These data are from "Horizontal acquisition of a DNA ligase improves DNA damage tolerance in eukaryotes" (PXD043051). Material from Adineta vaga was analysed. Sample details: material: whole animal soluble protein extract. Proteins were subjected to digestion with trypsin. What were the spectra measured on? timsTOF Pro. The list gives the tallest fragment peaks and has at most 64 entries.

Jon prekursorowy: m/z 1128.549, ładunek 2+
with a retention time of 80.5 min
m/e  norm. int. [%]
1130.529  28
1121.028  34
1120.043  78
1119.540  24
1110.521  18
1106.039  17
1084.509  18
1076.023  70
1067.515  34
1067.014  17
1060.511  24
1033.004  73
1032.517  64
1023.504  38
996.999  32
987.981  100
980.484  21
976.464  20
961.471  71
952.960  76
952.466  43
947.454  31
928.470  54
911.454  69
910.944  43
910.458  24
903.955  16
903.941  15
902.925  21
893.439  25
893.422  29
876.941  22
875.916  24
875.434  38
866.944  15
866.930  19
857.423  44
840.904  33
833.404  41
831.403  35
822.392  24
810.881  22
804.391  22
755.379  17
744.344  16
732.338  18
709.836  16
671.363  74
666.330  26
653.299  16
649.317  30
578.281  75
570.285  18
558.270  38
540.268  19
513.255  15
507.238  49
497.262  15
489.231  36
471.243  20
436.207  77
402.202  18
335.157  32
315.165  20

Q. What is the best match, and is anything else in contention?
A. ELLDSLGEAMIHNPSAAATAASS
Posterior probability: 99%

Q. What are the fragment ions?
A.
315.17	int. AAAT
335.16	y4
436.21	y5
471.24	b4
489.23	y6-H2O
507.24	y6
540.27	b5-H2O
558.27	b5
578.28	y7
649.32	y8
671.36	b6
804.39	b15(2+)
831.40	b16-NH3(2+)
833.40	y10
840.90	y18-H2O(2+)
857.42	b8
866.93	b17-NH3(2+)
875.43	b17(2+)
893.42	y19(2+)
910.46	b9-H2O
910.94	b18(2+)
928.47	b9
947.45	y11
952.47	b19-H2O(2+)
952.96	b19-NH3(2+)
961.47	b19(2+)
987.98	b20-H2O(2+)
997.00	b20(2+)
1023.50	b21-H2O(2+)
1032.52	b21(2+)
1067.01	b22-H2O(2+)
1067.52	b22-NH3(2+)
1076.02	b22(2+)
1084.51	y12
1119.54	parent-H2O(2+)
1120.04	parent-NH3(2+)

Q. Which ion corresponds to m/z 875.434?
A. That peak, m/z 875.434, is b17(2+): the first 17 residues (ELLDSLGEAMIHNPSAA), charge 2+.

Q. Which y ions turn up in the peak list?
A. y4, y5, y6, y7, y8, y10, y11, y12 and y19.

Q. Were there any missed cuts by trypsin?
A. No missed sites.